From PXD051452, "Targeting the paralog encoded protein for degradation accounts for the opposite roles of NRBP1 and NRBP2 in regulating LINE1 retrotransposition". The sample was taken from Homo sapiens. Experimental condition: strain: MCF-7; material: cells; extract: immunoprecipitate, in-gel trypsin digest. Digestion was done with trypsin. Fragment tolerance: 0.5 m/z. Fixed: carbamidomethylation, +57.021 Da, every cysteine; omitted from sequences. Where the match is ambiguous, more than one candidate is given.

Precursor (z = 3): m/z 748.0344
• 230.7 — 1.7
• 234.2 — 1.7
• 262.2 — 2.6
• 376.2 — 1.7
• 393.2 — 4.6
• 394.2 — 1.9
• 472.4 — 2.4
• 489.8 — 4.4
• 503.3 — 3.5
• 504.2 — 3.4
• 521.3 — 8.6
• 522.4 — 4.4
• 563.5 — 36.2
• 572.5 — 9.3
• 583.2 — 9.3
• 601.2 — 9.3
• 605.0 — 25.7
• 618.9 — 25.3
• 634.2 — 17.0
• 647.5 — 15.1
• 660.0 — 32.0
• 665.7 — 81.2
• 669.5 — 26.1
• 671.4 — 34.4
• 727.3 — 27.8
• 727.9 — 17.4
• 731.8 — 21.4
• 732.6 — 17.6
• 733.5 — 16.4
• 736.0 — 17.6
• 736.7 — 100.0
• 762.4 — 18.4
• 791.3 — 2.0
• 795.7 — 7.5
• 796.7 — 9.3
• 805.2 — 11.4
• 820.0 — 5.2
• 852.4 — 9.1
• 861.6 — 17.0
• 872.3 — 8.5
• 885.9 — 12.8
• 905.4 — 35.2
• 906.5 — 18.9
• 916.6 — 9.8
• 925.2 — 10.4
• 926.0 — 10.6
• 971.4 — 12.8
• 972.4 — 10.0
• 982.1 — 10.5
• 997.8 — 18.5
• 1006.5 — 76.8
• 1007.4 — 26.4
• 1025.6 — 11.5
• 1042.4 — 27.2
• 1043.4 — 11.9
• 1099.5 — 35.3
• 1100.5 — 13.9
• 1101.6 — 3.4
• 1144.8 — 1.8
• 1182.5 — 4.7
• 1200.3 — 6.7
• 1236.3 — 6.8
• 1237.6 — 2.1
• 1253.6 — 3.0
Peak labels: y2 at 262.2, y3 at 393.2, y4-H2O at 503.3, y4 at 521.3, y9++ at 572.5, y10++ at 601.2, b11++ at 618.9, y5 at 634.2, b12++ at 669.5, y17+++ at 671.4, b13-H2O++ at 731.8, y6 at 762.4, b14++ at 805.2, b15-H2O++ at 852.4, b15++ at 861.6, b7 at 872.3, y7 at 905.4, y7 iso1 at 906.5, b16-H2O++ at 916.6, b8 at 971.4, b8 iso1 at 972.4, b17-H2O++ at 982.1, y8 at 1006.5, y8 iso1 at 1007.4, b18-H2O++ at 1025.6, b9 at 1042.4, b9 iso1 at 1043.4, b10 at 1099.5, b10 iso1 at 1100.5, y10-H2O at 1182.5, y11-H2O at 1253.6
Match: TEELNREVAGHTE(me)QLQMSR 90%
Formula: C91H152N30O34S | Error: +0.3 ppm | Matched intensity: 51% | Bonds covered: 12 of 18 | Taxon: Homo sapiens | Neutral mass: 2241.081 Da | Residues whose order the peaks leave open: T1-E2, E3-E7, S18-R19